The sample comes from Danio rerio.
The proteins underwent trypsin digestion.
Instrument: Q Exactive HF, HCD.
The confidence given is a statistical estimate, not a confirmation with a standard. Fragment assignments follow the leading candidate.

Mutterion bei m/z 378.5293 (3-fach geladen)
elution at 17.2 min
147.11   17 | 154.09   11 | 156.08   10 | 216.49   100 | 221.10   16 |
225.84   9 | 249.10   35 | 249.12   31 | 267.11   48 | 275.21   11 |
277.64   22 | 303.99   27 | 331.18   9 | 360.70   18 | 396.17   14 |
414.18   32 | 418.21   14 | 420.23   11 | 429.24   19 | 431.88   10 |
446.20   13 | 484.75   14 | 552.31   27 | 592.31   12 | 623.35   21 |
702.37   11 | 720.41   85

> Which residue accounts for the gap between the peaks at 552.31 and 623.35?
Gap: 71.04 | Match: alanine (A) | Residue mass: 71.04

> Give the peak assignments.
mz,ion
720.41,y7
267.11,internal EH
249.10,internal EH-H2O
414.18,b3
249.12,a2
552.31,y5
623.35,y6
429.24,y8^2
360.70,y7^2
147.11,y1
396.17,b3-H2O
484.75,y9-H2O^2
446.20,internal PAGGY
275.21,y2

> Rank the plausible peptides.
FEHPAGGYKK
Estimated probability: 99%
Next best: -